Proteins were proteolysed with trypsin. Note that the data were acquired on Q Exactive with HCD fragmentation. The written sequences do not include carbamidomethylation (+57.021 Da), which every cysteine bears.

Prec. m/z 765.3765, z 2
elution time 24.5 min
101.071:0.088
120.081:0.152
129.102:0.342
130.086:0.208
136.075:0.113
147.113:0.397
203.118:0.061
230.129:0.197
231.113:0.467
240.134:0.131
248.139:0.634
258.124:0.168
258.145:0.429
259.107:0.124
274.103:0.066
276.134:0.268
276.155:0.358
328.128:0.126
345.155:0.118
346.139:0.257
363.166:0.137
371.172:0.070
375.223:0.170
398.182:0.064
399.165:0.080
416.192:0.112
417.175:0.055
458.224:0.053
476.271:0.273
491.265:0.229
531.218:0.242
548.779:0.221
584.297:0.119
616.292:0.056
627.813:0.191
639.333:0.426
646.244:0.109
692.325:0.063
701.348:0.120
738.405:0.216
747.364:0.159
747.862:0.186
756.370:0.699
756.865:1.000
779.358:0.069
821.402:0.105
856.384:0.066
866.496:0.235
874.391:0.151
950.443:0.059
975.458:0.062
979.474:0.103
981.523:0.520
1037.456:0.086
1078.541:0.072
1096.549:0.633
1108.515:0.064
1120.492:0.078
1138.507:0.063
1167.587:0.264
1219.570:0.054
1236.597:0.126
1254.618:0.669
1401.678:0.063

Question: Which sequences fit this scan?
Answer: QFSAN(deam)DKVYTVEK
Conf.: 99%

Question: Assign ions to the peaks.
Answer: 147.113 = y1 | 276.155 = y2 | 375.223 = y3 | 476.271 = y4 | 639.333 = y5 | 738.405 = y6 | 866.496 = y7 | 981.523 = y8 | 491.265 = y8^2 | 1096.549 = y9 | 548.779 = y9^2 | 1167.587 = y10 | 584.297 = y10^2 | 1401.678 = y12 | 701.348 = y12^2 | 276.134 = b2 | 363.166 = b3 | 692.325 = b12^2 | 129.102 = y1-H2O | 130.086 = y1-NH3 | 258.145 = y2-H2O | 1078.541 = y9-H2O | 258.124 = b2-H2O | 259.107 = b2-NH3 | 345.155 = b3-H2O | 346.139 = b3-NH3 | 416.192 = b4-H2O | 417.175 = b4-NH3 | 531.218 = b5-H2O | 646.244 = b6-H2O | 874.391 = b8-NH3 | 1037.456 = b9-NH3 | 1138.507 = b10-NH3 | 1236.597 = b11-H2O | 101.071 = a1 | 248.139 = a2 | 756.370 = precursor-H2O^2 | 756.865 = precursor-NH3^2 | 274.103 = internal SAN(deam) | 458.224 = internal N(deam)DKV | 120.081 = F immonium | 136.075 = Y immonium

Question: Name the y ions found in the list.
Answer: y1, y2, y3, y4, y5, y6, y7, y8, y9, y10 and y12.